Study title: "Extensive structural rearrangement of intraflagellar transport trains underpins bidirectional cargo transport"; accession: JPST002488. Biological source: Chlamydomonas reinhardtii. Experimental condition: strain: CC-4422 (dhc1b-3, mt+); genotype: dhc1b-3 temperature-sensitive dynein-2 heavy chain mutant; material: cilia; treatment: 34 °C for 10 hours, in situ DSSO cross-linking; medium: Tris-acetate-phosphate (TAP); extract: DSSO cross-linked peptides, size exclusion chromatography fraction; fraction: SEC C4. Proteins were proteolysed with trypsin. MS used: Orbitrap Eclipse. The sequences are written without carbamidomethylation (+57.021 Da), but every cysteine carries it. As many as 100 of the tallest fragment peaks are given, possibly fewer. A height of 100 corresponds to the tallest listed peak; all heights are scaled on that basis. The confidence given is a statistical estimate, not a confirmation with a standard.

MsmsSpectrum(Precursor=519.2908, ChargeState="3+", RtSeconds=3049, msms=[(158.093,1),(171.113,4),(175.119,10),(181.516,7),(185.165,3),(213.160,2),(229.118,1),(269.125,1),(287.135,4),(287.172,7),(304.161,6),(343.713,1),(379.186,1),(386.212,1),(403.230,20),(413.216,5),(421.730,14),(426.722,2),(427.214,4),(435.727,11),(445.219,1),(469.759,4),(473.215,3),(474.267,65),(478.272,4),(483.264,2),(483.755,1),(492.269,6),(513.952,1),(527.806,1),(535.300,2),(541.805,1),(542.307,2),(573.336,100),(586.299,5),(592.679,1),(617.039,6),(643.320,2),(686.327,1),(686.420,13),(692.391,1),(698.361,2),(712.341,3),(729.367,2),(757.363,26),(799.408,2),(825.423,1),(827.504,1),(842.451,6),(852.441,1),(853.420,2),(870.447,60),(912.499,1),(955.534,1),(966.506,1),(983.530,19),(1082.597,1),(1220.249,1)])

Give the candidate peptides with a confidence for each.
ATYHLGNLLVAVER, probability 99%

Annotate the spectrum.
- 158.093: y1-NH3
- 171.113: LG internal
- 175.119: y1
- 185.165: LV-CO internal
- 213.160: LV internal
- 229.118: VE internal
- 287.135: y2-NH3
- 287.172: y5^2+
- 304.161: y2
- 343.713: y6^2+
- 379.186: b7^2+
- 403.230: y3
- 426.722: b8-H2O^2+
- 427.214: b8-NH3^2+
- 435.727: b8^2+
- 445.219: a4
- 473.215: b4
- 474.267: y4
- 483.264: b9-H2O^2+
- 483.755: b9-NH3^2+
- 492.269: b9^2+
- 541.805: b10^2+
- 542.307: b10^2+ isotope
- 573.336: y5
- 586.299: b5
- 643.320: b6
- 686.420: y6
- 692.391: y12^2+
- 729.367: a7
- 757.363: b7
- 842.451: a8
- 852.441: b8-H2O
- 853.420: b8-NH3
- 870.447: b8
- 955.534: a9
- 966.506: b9-NH3
- 983.530: b9
- 1082.597: b10

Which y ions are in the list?
y1, y2, y3, y4, y5, y6 and y12.

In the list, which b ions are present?
b4, b5, b6, b7, b8, b9 and b10.